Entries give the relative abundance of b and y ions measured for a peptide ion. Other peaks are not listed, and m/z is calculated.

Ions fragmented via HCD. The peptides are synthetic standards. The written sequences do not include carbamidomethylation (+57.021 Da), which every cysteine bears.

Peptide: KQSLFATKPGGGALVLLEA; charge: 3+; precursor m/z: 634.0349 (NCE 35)
219.098 25 y2
257.161 9 b2
332.182 11 y3
344.193 5 b3
445.266 1 y4
457.277 14 b4
558.314 1 b11++
586.825 2 b12++
604.345 20 b5
622.343 29 b13++
648.880 1 y14++
675.382 15 b6
678.885 82 b14++
728.420 100 b15++
776.430 22 b7
784.962 50 b16++
785.477 43 y8
841.504 5 b17++
904.525 8 b8
1225.715 1 y13

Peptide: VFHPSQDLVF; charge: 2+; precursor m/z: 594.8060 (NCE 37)
166.086 69 y1
265.155 12 y2
348.677 2 b6++
384.203 79 b3
406.190 10 b7++
568.288 4 b5
696.346 7 b6
811.373 100 b7
924.457 41 b8
1023.526 4 b9

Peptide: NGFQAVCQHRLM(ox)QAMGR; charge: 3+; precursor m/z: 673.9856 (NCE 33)
172.072 30 b2
175.119 31 y1
319.140 33 b3
489.752 7 y8++
558.282 14 y9++
562.277 35 y5
617.304 4 b6
622.311 14 y10++
656.322 5 b11++
702.326 59 y11++
751.860 48 y12++
787.379 100 y13++
822.396 5 y7
851.408 66 y14++
924.943 12 y15++

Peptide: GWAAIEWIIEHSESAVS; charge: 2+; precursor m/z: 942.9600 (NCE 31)
205.118 17 y2
244.108 66 b2
315.145 100 b3
386.182 68 b4
499.266 21 b5
628.309 18 b6
653.833 3 b11++
697.349 3 b12++
716.321 16 y7
750.372 1 y13++
805.386 5 b14++
814.388 16 b7
840.904 2 b15++
927.472 13 b8
958.448 10 y9
1040.556 4 b9
1071.532 8 y10
1169.599 4 b10
1257.611 12 y11
1306.658 5 b11
1386.654 16 y12
1393.690 5 b12
1499.738 7 y13
1522.733 8 b13
1570.775 4 y14
1609.765 5 b14
1641.812 2 y15
1680.802 10 b15

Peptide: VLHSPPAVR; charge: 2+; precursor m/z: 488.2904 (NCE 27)
175.119 4 y1
213.160 4 b2
270.169 1 y5++
274.187 1 y2
313.685 1 y6++
345.224 1 y3
350.219 31 b3
382.214 100 y7++
437.251 13 b4
438.756 13 y8++
442.277 3 y4
539.330 56 y5
626.362 56 y6
702.393 1 b7
763.421 16 y7
801.462 1 b8
876.505 1 y8

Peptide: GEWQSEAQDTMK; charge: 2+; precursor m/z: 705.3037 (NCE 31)
147.113 10 y1
187.071 11 b2
278.153 9 y2
373.151 16 b3
379.201 20 y3
455.203 1 y8++
494.228 21 y4
501.209 6 b4
519.232 2 y9++
588.241 3 b5
612.272 4 y10++
622.286 14 y5
693.324 37 y6
717.284 1 b6
788.321 1 b7
822.366 23 y7
909.398 100 y8
916.380 1 b8
1037.457 23 y9
1223.536 7 y10
1263.495 1 b11

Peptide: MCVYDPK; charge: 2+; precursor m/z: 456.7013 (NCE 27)
147.113 6 y1
244.166 100 y2
292.078 36 b2
359.193 2 y3
391.147 16 b3
522.256 7 y4
554.210 2 b4
621.324 22 y5
669.237 7 b5
781.355 20 y6

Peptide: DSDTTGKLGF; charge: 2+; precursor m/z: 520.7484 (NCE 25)
166.086 27 y1
203.066 40 b2
223.108 24 y2
311.682 1 y6++
318.093 27 b3
336.192 7 y3
362.205 4 y7++
419.141 33 b4
419.719 3 y8++
438.209 2 b9++
463.235 2 y9++
464.287 9 y4
520.189 5 b5
521.308 94 y5
577.210 2 b6
622.356 100 y6
705.305 4 b7
723.404 71 y7
818.389 18 b8
838.430 64 y8
875.411 17 b9

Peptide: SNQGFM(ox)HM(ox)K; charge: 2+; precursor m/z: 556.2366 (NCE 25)
147.113 9 y1
202.082 37 b2
294.148 39 y2
330.141 20 b3
431.207 22 y3
455.699 64 y7++
512.721 44 y8++
534.231 30 b5
725.311 10 y5
782.332 100 y6
818.325 13 b7
910.391 34 y7

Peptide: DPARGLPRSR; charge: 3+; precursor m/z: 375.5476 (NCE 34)
175.119 36 y1
213.087 8 b2
220.616 2 b4++
249.127 2 b5++
258.156 25 y4++
262.151 35 y2
305.669 5 b6++
314.698 8 y5++
343.209 100 y6++
418.252 16 y3
421.259 7 y7++
432.246 6 b8++
456.778 9 y8++
505.304 4 y9++
515.305 7 y4
610.331 7 b6